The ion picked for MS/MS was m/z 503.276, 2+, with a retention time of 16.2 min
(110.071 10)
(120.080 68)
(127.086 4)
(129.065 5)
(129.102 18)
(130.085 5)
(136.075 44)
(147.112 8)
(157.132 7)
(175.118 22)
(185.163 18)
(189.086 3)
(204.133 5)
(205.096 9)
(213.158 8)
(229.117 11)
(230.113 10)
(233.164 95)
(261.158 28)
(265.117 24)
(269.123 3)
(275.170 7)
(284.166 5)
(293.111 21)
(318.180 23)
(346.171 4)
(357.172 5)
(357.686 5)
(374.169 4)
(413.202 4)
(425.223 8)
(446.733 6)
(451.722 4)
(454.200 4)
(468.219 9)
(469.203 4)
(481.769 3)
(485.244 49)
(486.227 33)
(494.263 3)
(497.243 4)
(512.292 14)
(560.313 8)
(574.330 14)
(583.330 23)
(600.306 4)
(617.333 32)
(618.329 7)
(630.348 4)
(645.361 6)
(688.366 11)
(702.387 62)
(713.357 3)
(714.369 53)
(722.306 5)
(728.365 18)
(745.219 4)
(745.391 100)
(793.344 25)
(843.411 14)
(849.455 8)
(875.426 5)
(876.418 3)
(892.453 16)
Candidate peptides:
1) LFGAGGGK(carb)AGK (prob. 90%)
Mods: carbamylation on K8
Molecular formula: C44H72N14O13
Theoretical neutral mass: 1004.5403 Da
Cleavages seen: 8 of 10
Protein match: Charged multivesicular body protein 4b (CHMP4B, Q9H444)
Position in protein: 7-17
Species: Homo sapiens
Measured neutral mass: 1004.537 Da
Order not fixed by the main ion series: G6-K8
Assigned peaks: 120.080: imm F | 129.065: internal GA | 129.102: y1-18 | 130.085: y1-17 | 147.112: y1 | 204.133: y2 | 205.096: internal FG | 233.164: a2 | 261.158: b2 | 275.170: y3 | 318.180: b3 | 446.733: y10^2+ | 485.244: b6-18 | 560.313: y6 | 600.306: y7-17 | 617.333: y7 | 688.366: y8 | 728.365: y9-17 | 745.391: y9 | 875.426: y10-17 | 892.453: y10

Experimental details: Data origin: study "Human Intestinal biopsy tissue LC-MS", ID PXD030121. Species: Homo sapiens. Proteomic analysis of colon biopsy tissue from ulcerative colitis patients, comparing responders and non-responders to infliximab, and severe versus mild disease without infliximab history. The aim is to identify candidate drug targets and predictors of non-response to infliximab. Sample conditions: material: colon biopsy tissue; clinical group: severe ulcerative colitis; treatment: none (no infliximab history). Digestion protease: trypsin. The measurements used Orbitrap Exploris 480 as the mass spectrometer and HCD for fragmentation.